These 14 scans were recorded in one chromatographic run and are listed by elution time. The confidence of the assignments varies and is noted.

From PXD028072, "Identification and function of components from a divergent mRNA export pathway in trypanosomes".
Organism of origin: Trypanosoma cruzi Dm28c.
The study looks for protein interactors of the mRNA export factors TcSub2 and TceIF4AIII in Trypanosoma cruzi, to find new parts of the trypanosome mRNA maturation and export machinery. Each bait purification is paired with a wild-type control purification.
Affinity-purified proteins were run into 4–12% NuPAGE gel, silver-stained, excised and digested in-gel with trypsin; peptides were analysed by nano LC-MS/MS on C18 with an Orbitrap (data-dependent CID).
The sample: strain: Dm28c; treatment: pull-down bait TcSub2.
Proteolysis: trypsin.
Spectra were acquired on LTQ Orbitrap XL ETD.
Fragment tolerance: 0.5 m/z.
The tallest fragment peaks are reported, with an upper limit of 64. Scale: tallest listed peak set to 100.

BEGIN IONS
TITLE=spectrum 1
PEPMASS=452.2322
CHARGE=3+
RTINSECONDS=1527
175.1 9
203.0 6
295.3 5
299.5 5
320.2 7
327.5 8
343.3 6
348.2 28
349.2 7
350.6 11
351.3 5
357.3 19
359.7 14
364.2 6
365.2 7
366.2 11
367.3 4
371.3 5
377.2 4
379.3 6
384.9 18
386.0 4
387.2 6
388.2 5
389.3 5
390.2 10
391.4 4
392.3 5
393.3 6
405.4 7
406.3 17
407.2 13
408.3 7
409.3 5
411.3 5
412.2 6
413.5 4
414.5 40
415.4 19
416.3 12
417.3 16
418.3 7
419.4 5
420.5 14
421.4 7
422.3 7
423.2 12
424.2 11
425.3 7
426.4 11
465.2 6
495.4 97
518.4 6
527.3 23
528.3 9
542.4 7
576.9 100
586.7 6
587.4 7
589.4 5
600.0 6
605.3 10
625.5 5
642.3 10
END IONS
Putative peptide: (+26)-RSGRDDDIAAPR
Probability: 70%
Also possible: other (confidence 30%)
Fragment annotation:
- y1, 175.1
- y3, 343.3
- b6-H2O 2+, 348.2
- b6 2+, 357.3
- b7 2+, 414.5
- y5, 527.3
- y5 13C, 528.3
- y6, 642.3

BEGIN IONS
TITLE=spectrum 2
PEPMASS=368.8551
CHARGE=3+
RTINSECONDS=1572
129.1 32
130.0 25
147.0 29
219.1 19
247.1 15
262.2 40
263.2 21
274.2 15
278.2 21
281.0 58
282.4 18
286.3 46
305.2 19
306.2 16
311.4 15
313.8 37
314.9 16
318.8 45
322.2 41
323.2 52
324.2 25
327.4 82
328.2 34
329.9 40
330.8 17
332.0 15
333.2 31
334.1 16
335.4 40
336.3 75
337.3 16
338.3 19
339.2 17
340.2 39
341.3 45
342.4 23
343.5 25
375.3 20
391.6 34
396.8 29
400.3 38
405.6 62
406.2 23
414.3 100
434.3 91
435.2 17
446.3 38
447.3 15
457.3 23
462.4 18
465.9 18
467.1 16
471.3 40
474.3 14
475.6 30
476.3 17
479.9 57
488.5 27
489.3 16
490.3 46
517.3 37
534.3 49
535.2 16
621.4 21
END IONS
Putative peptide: (+26)-KYTDHGVMK
Probability: 55%
Also possible: other (confidence 45%)
Fragment annotation:
- y1-H2O, 129.1
- y1, 147.0
- y2, 278.2
- y5 2+, 286.3
- b5 2+, 336.3
- b7 2+, 414.3
- y4, 434.3
- y4 13C, 435.2
- y8 2+, 475.6
- b8 2+, 479.9
- b4, 534.3
- b4 13C, 535.2

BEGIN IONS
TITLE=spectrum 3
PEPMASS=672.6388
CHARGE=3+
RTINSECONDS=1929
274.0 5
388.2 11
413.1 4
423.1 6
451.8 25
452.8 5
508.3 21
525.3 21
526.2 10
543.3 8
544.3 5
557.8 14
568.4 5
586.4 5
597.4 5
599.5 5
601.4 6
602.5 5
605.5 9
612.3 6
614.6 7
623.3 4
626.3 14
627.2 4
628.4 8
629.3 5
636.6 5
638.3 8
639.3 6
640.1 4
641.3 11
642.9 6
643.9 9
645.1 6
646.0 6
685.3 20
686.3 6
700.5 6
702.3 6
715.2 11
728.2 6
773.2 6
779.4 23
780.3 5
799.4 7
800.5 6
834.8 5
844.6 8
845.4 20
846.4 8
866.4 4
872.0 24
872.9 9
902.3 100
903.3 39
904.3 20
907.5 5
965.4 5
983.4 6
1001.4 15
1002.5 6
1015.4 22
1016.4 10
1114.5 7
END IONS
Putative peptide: (fo)-SSAGQKDAEVIGC(cam)C(cam)HNVR
Probability: 50%
Also possible: SS(fo)AGQKDAEVIGC(cam)C(cam)HNVR (confidence 25%); S(fo)SAGQKDAEVIGC(cam)C(cam)HNVR (confidence 15%)
Fragment annotation for the first candidate:
- b3, 274.0
- y3, 388.2
- y6 2+, 423.1
- b9 2+ or y7 2+, 451.8
- y4-NH3 or y8 2+, 508.3
- y4, 525.3
- y4 13C, 526.2
- y9 2+ or b11 2+, 557.8
- b12 2+, 586.4
- y16 3+, 605.5
- y5, 685.3
- y5 13C, 686.3
- b7, 702.3
- y12 2+, 715.2
- b8, 773.2
- y13 2+, 779.4
- y6, 845.4
- y6 13C, 846.4
- y15 2+ or b16 2+, 872.0
- y7, 902.3
- y7 13C, 903.3
- y16 2+, 907.5
- b10-H2O, 983.4
- b10, 1001.4
- b10 13C, 1002.5
- y8, 1015.4
- y8 13C, 1016.4

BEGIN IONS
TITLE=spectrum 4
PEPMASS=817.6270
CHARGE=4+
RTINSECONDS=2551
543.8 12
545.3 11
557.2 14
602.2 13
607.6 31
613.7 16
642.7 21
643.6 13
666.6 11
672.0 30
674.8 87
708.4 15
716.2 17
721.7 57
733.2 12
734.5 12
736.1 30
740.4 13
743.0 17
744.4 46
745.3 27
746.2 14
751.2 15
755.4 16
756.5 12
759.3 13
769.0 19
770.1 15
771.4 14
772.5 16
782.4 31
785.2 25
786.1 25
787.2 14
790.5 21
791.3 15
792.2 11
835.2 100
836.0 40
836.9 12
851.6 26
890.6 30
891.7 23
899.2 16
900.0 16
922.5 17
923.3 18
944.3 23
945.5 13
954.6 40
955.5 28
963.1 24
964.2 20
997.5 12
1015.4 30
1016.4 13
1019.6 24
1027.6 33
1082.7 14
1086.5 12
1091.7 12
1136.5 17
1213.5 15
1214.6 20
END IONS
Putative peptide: MFAHGGDPMAAQQQQPGVMAPTSGQPHQFSK at M+1
Probability: 35%
Also possible: MFAHGGDPMAAQQQQPGVMAPTSGQPHQ(deam)FSK (confidence 20%); MFAHGGDPMAAQQ(deam)QQPGVMAPTSGQPHQFSK (confidence 10%); MFAHGGDPMAAQQQ(deam)QPGVMAPTSGQPHQFSK (confidence 5%); other (confidence 30%)
Fragment annotation for the first candidate:
- b11 2+, 543.8
- y11 2+ or b12 2+, 607.6
- b13 2+, 672.0
- b7, 716.2
- b14 2+, 736.1
- y16 2+, 835.2
- y17 2+, 899.2
- b9, 944.3
- b9 13C, 945.5
- y9-H2O or b10-H2O, 997.5
- y9 or b10, 1015.4
- b20 2+, 1027.6
- b11, 1086.5
- y11, 1213.5
- b12, 1214.6

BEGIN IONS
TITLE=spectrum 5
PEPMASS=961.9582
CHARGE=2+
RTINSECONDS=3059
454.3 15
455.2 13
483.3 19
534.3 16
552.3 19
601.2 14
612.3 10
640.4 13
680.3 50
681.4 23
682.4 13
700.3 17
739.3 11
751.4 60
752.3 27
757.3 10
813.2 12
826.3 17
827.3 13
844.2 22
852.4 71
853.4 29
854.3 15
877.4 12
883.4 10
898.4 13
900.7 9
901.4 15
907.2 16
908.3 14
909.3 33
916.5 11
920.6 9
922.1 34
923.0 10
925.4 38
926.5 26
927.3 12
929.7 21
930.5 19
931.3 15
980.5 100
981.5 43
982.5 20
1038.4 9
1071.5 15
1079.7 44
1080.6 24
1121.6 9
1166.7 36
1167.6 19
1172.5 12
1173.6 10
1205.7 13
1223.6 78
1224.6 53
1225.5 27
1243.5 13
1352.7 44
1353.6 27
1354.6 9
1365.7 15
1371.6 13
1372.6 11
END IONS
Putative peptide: AVADDVEGSVQTAQT(fo)TFR
Probability: 45%
Also possible: AVADDVEGSVQTAQTT(fo)FR (confidence 45%)
Fragment annotation for the first candidate:
- y4, 552.3
- y11 2+, 612.3
- y5, 680.3
- y5 13C, 681.4
- b7, 700.3
- b8-H2O, 739.3
- y6, 751.4
- y6 13C, 752.3
- b8, 757.3
- b9-H2O, 826.3
- b9, 844.2
- y7, 852.4
- y7 13C, 853.4
- b10-H2O, 925.4
- b10-H2O 13C, 926.5
- y8, 980.5
- y8 13C, 981.5
- b11, 1071.5
- y9, 1079.7
- y9 13C, 1080.6
- y10, 1166.7
- y10 13C, 1167.6
- b12, 1172.5
- b12 13C, 1173.6
- y11, 1223.6
- y11 13C, 1224.6
- b13, 1243.5
- y12, 1352.7
- y12 13C, 1353.6
- b14, 1371.6
- b14 13C, 1372.6

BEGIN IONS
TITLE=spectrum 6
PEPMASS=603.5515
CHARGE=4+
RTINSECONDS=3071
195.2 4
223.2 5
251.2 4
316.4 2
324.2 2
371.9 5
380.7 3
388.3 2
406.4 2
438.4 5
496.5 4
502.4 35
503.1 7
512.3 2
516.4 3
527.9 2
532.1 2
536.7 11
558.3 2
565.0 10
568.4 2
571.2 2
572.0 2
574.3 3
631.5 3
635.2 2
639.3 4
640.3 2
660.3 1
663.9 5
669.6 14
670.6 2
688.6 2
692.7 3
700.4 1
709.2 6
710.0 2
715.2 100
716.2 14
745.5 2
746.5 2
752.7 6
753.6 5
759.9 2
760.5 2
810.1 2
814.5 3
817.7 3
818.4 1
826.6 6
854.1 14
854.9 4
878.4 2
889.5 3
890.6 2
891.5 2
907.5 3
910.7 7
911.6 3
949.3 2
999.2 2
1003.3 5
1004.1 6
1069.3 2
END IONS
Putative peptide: (ac)-LLHWISDNRETEDEDQLKK
Probability: 85%
Also possible: other (confidence 15%)
Fragment annotation:
- b2-H2O, 251.2
- y3, 388.3
- y7 2+, 438.4
- y12 3+, 502.4
- y4, 516.4
- b4-H2O, 574.3
- y5, 631.5
- y16 3+ or b16-H2O 3+, 669.6
- y17 3+, 715.2
- y6, 760.5
- b13 2+, 826.6
- y14 2+, 854.1
- b7-H2O, 889.5
- b7-H2O 13C, 890.6
- b7, 907.5

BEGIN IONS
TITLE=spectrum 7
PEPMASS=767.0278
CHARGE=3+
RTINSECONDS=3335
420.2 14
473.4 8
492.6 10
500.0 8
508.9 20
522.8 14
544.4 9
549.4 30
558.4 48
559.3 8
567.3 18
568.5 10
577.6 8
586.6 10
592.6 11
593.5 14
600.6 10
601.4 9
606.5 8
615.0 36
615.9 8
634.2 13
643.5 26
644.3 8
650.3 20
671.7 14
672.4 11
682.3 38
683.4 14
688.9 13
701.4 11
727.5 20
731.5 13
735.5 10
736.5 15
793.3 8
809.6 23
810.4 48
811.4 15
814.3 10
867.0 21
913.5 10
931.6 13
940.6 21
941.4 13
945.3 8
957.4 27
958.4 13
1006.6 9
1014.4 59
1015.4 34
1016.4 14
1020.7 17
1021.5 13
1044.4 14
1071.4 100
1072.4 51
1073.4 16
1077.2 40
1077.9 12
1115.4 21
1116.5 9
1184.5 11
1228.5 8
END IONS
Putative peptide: MGVGM(ox)GTHSAVALGGFQDFC(cam)LK
Probability: 75%
Also possible: M(ox)GVGMGTHSAVALGGFQDFC(cam)LK (confidence 25%)
Fragment annotation for the first candidate:
- y3, 420.2
- b11 2+, 522.8
- b12 2+, 558.4
- y4, 567.3
- b13 2+, 615.0
- b14 2+, 643.5
- b7, 650.3
- b15 2+ or y19 3+, 671.7
- y5, 682.3
- y5 13C, 683.4
- b16-H2O 2+, 736.5
- y6-NH3, 793.3
- b17 2+, 809.6
- y6, 810.4
- y6 13C, 811.4
- b18 2+ or y16-H2O 2+, 867.0
- b19 2+, 940.6
- b10, 945.3
- y7, 957.4
- y7 13C, 958.4
- y19 2+, 1006.6
- y8, 1014.4
- y8 13C, 1015.4
- b11, 1044.4
- y9, 1071.4
- y9 13C, 1072.4
- b21 2+, 1077.2
- b12, 1115.4
- b12 13C, 1116.5
- y10, 1184.5
- b13, 1228.5

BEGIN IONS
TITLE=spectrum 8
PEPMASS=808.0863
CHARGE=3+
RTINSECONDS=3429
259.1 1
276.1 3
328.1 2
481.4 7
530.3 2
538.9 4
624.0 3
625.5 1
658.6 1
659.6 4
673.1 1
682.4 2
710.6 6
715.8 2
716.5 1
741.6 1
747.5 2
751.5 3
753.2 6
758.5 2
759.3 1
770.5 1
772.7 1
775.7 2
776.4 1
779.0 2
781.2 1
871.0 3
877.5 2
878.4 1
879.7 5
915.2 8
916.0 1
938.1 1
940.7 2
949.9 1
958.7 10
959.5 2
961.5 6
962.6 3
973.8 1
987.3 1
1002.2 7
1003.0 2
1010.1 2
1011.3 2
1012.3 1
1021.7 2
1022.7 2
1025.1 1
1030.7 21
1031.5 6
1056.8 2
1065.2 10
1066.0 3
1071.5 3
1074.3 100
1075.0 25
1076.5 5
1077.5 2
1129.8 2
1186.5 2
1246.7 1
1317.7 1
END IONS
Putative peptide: FQSGSSAQQAIAGLN(deam)GFNILNKR
Probability: 45%
Also possible: FQSGSSAQQAIAGLNGFN(deam)ILNKR (confidence 35%); FQSGSSAQQAIAGLNGFNILN(deam)KR (confidence 15%)
Fragment annotation for the first candidate:
- b2, 276.1
- y8 2+, 481.4
- y9 2+, 538.9
- y11 2+, 624.0
- y12 2+, 659.6
- y16 2+, 879.7
- y17 2+, 915.2
- y18 2+, 958.7
- y8, 961.5
- y8 13C, 962.6
- y19 2+, 1002.2
- y20 2+, 1030.7
- y21-H2O 2+, 1065.2
- y21 2+, 1074.3
- y9, 1076.5
- y9 13C, 1077.5

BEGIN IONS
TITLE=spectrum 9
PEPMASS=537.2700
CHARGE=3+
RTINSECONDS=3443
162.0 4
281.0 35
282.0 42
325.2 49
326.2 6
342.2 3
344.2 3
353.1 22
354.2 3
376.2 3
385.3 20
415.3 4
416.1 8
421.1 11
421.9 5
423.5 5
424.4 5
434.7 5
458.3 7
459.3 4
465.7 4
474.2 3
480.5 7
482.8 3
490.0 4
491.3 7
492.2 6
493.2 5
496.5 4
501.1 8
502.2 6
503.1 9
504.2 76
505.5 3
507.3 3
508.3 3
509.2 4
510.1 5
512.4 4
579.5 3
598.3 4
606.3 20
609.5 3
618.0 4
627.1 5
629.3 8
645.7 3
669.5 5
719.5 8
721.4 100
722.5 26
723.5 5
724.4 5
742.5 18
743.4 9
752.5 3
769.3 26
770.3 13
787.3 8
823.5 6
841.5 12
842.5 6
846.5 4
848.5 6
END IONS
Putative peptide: ATEVLDLVYS(fo)SEQK
Probability: 50%
Also possible: ATEVLDLVYSS(fo)EQK (confidence 35%); other (confidence 15%)
Fragment annotation for the first candidate:
- y6 2+, 385.3
- b8 2+, 421.1
- y4-NH3, 474.2
- b9 2+, 503.1
- y5, 606.3
- b6, 629.3
- y12 2+, 719.5
- b7-H2O, 724.4
- b7, 742.5
- b7 13C, 743.4
- y6, 769.3
- y6 13C, 770.3
- b8-H2O, 823.5
- b8, 841.5
- b8 13C, 842.5

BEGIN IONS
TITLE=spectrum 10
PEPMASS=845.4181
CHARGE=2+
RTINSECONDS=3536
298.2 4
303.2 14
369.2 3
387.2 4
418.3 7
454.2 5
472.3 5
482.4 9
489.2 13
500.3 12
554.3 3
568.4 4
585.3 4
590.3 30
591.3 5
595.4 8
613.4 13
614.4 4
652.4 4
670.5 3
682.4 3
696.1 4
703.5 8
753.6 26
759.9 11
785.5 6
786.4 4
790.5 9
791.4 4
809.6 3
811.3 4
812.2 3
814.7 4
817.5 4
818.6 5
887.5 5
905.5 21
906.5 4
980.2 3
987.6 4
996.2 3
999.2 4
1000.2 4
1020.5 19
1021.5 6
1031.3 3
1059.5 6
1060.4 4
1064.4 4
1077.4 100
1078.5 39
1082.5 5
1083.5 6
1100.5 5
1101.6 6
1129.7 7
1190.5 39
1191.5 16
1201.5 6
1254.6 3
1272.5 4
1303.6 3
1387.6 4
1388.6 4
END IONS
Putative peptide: ALDSLLGDS(fo)SLTADQR
Probability: 55%
Also possible: ALDSLLGDSS(fo)LTADQR (confidence 35%)
Fragment annotation for the first candidate:
- y2, 303.2
- b4-H2O, 369.2
- b4, 387.2
- y3, 418.3
- b5-H2O, 482.4
- y4, 489.2
- b5, 500.3
- a6, 585.3
- y5, 590.3
- y5 13C, 591.3
- b6-H2O, 595.4
- b6, 613.4
- b6 13C, 614.4
- b7-H2O, 652.4
- b7, 670.5
- y6, 703.5
- y14 2+, 753.6
- b8, 785.5
- b8 13C, 786.4
- y7, 790.5
- y7 13C, 791.4
- y8-H2O, 887.5
- y8, 905.5
- y8 13C, 906.5
- b10, 987.6
- y9, 1020.5
- y9 13C, 1021.5
- y10-H2O, 1059.5
- y10, 1077.4
- y10 13C, 1078.5
- b11-H2O, 1082.5
- b11, 1100.5
- y11, 1190.5
- y11 13C, 1191.5
- b12, 1201.5
- b13-H2O, 1254.6
- b13, 1272.5
- y12, 1303.6
- b14, 1387.6
- b14 13C, 1388.6

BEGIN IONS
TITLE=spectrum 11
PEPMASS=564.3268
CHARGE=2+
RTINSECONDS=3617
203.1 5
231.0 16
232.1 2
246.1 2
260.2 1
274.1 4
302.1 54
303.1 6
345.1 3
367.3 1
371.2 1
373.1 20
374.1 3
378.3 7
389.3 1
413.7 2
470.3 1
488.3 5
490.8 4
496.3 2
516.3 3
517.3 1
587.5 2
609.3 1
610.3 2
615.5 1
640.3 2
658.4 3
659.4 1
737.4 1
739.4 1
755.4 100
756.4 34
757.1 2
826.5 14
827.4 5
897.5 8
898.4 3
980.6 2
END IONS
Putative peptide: no peptide assigned

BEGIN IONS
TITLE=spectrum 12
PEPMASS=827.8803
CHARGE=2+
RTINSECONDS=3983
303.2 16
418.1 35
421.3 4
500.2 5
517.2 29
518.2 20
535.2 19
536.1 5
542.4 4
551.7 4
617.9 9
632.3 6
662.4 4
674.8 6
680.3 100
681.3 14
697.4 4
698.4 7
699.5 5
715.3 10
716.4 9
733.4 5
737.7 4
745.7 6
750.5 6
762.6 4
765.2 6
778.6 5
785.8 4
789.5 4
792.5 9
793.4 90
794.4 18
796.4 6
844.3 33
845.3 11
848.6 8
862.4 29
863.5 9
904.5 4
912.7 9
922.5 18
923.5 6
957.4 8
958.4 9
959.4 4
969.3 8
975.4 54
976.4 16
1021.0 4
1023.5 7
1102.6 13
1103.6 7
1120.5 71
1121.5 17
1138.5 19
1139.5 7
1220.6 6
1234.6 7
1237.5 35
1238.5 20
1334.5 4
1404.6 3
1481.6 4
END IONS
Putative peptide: (fo)-FMNNPTEIYVDQR
Probability: 85%
Also possible: other (confidence 15%)
Fragment annotation:
- y2, 303.2
- y3, 418.1
- y4-NH3, 500.2
- y4, 517.2
- b4, 535.2
- b4 13C, 536.1
- y10 2+, 617.9
- b5, 632.3
- y5-H2O, 662.4
- y11 2+, 674.8
- y5, 680.3
- y5 13C, 681.3
- b6-H2O, 715.3
- b6, 733.4
- y6, 793.4
- y6 13C, 794.4
- b7-H2O, 844.3
- b7, 862.4
- b7 13C, 863.5
- y7-H2O, 904.5
- y7, 922.5
- y7 13C, 923.5
- b8-H2O, 957.4
- b8-NH3, 958.4
- b8-NH3 13C, 959.4
- b8, 975.4
- b8 13C, 976.4
- y8, 1023.5
- y9-H2O, 1102.6
- y9, 1120.5
- y9 13C, 1121.5
- b9, 1138.5
- b9 13C, 1139.5
- b10-NH3, 1220.6
- y10, 1234.6
- b10, 1237.5
- b10 13C, 1238.5
- b11-H2O, 1334.5

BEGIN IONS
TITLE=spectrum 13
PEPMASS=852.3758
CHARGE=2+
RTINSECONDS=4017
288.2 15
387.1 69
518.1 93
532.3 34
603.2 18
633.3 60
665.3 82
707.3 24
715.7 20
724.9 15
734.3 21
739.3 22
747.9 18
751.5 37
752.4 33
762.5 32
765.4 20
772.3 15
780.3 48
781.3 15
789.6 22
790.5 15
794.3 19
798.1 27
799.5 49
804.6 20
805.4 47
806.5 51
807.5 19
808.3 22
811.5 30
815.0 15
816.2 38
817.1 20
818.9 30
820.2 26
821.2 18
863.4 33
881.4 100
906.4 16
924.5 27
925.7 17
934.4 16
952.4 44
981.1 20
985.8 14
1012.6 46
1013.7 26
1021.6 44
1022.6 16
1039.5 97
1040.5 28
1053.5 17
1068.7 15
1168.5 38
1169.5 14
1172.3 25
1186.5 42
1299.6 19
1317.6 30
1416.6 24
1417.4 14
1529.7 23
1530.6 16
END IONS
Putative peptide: (fo)-QVMMFSATM(ox)TDELR
Probability: 90%
Fragment annotation:
- y2, 288.2
- b3, 387.1
- b4, 518.1
- y4, 532.3
- y5, 633.3
- b5, 665.3
- y12 2+, 724.9
- b6-H2O, 734.3
- y6, 780.3
- y6 13C, 781.3
- y7, 881.4
- b8-H2O, 906.4
- b8, 924.5
- b8 13C, 925.7
- y8-H2O, 934.4
- y8, 952.4
- y9, 1039.5
- y9 13C, 1040.5
- b9-H2O, 1053.5
- b10, 1172.3
- y10, 1186.5
- y11-H2O, 1299.6
- y11, 1317.6
- b12, 1416.6
- b12 13C, 1417.4
- b13, 1529.7
- b13 13C, 1530.6

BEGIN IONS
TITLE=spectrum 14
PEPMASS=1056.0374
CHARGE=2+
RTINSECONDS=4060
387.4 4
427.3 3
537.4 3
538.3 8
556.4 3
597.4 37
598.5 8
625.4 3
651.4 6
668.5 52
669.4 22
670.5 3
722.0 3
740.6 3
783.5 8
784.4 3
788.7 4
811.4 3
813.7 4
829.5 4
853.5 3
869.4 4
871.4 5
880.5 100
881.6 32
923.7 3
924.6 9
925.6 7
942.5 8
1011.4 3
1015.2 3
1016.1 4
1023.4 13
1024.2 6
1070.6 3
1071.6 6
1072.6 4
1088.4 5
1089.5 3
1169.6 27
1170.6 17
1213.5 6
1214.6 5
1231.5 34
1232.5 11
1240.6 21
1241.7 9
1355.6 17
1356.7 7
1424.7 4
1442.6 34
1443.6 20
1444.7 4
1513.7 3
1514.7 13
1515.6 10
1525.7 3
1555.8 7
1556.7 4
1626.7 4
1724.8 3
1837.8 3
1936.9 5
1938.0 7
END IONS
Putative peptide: ELLQ(deam)ALSDAEC(cam)PDAPLLVR
Probability: 95%
Fragment annotation:
- y3, 387.4
- b5-H2O, 538.3
- b5, 556.4
- y5, 597.4
- y5 13C, 598.5
- y6, 668.5
- b6, 669.4
- b6 13C, 670.5
- y13 2+, 722.0
- y7, 783.5
- y7 13C, 784.4
- b8-H2O, 853.5
- y16-H2O 2+, 869.4
- b8, 871.4
- y8, 880.5
- y8 13C, 881.6
- b9, 942.5
- b10, 1071.6
- b10 13C, 1072.6
- y10, 1169.6
- y10 13C, 1170.6
- b11-H2O, 1213.5
- b11, 1231.5
- b11 13C, 1232.5
- y11, 1240.6
- y11 13C, 1241.7
- y12, 1355.6
- y12 13C, 1356.7
- y13-H2O, 1424.7
- y13, 1442.6
- b14, 1514.7
- b14 13C, 1515.6
- y14, 1555.8
- y14 13C, 1556.7
- y15, 1626.7
- b16, 1724.8
- b17, 1837.8
- b18, 1936.9
- b18 13C, 1938.0